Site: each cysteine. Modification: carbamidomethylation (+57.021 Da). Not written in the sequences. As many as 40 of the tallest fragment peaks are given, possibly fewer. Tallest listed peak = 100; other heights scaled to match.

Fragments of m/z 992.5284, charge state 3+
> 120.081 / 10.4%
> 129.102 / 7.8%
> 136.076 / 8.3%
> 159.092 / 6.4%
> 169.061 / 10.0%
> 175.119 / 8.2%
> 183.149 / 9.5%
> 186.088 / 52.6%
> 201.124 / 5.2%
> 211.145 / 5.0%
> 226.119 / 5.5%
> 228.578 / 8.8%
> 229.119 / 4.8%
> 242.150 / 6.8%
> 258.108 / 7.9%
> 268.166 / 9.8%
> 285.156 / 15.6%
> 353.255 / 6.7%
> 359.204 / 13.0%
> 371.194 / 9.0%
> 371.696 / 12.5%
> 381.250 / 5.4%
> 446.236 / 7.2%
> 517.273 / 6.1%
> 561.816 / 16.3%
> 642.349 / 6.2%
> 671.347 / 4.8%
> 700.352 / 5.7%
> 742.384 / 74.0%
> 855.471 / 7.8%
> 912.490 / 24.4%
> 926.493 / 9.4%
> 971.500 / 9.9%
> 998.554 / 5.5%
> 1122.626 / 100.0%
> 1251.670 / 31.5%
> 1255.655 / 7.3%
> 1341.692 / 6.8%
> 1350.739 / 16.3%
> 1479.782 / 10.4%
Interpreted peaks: 169.06 -> b2-NH3, 175.12 -> y1, 183.15 -> internal PL-CO, 186.09 -> b2, 201.12 -> internal LS, 211.15 -> internal PL, 226.12 -> internal PQ, 229.12 -> internal EV, 242.15 -> internal LQ, 258.11 -> internal QE, 268.17 -> internal PLG, 285.16 -> b3, 359.20 -> y3, 371.19 -> internal ELQ, 371.70 -> y7++, 381.25 -> internal PLGL, 446.24 -> y4, 517.27 -> y5, 561.82 -> y11++, 855.47 -> y8, 912.49 -> y9, 926.49 -> b10, 1122.63 -> y11, 1251.67 -> y12, 1255.66 -> b13, 1350.74 -> y13, 1479.78 -> y14
Call: GQVPTATSALSLELQEVEPLGLPQASPSR, probability 0.99
Formula: C129H215N35O45
Calculated mass: 2974.5611 Da
Error: +0.8 ppm
Explained intensity: 72%
Backbone bonds with an ion: 15 of 28
Source protein: Enhancer of mRNA-decapping protein 4 (EDC4, Q6P2E9)
Organism: Homo sapiens
Measured neutral mass: 2974.563 Da
Termini: one end was not made by the enzyme
Order not shown by the fragments: G1-Q2, P4-L10, S11-E13, L14-Q15, P19-L20, P23-Q24, P27-S28

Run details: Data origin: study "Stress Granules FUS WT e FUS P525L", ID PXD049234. The material is from Homo sapiens. Recorded for this sample: material: stress granule immunoprecipitate; genotype: FUS P525L; treatment: anti-GFP pull-down (GFP-G3BP1); stress: sodium arsenite 0.5 mM. Protease used: trypsin. The mass spectrometer used was Orbitrap Exploris 480, with HCD as the fragmentation method.